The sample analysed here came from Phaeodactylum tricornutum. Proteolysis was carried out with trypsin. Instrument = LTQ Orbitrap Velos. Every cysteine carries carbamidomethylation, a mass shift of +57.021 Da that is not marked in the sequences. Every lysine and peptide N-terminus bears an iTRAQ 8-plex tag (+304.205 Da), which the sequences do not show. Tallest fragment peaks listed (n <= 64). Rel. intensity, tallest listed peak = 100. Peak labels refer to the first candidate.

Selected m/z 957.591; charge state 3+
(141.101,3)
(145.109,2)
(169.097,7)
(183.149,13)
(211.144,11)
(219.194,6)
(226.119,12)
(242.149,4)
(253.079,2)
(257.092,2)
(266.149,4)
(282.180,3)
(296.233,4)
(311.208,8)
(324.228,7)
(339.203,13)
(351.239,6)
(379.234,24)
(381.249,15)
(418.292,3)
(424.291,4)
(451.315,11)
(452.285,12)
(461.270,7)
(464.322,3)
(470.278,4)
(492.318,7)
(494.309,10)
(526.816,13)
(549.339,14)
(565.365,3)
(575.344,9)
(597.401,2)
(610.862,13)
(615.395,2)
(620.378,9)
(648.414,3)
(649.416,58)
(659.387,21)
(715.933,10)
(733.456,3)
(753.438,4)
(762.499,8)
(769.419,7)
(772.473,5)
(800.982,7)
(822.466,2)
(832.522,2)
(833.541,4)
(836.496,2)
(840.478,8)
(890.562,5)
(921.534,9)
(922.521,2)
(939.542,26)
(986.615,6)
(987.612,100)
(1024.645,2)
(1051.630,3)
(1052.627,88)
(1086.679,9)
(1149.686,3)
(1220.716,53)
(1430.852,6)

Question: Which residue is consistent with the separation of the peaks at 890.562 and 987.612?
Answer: The gap comes to 97.050. The residue that fits is proline (P), residue mass 97.053.

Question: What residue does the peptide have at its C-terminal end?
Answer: Lysine [K].

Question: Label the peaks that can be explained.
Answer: 141.101 (int PA-CO) | 169.097 (int PA) | 183.149 (int LP-CO) | 211.144 (int LP) | 226.119 (int PGA) | 242.149 (int IGA) | 266.149 (int PAP) | 282.180 (int LPA) | 324.228 (int PLI) | 339.203 (int PGAL) | 379.234 (int LPAP) | 381.249 (int VLPA) | 451.315 (y1) | 452.285 (int PLIGA) | 492.318 (int PAPLI) | 494.309 (y7++) | 549.339 (int PAPLIG) | 565.365 (int PLIGAL) | 649.416 (y3) | 753.438 (b4) | 762.499 (y4) | 822.466 (b5-H2O) | 833.541 (y5) | 840.478 (b5) | 890.562 (y6) | 921.534 (b6-H2O) | 939.542 (b6) | 987.612 (y7) | 1052.627 (b7) | 1086.679 (y8) | 1149.686 (b8) | 1220.716 (b9) | 1430.852 (b11)

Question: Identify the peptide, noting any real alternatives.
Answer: TFSLSVLPAPLIGALVPGALPTK, confident, 99%

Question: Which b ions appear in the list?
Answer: b4, b5, b6, b7, b8, b9 and b11.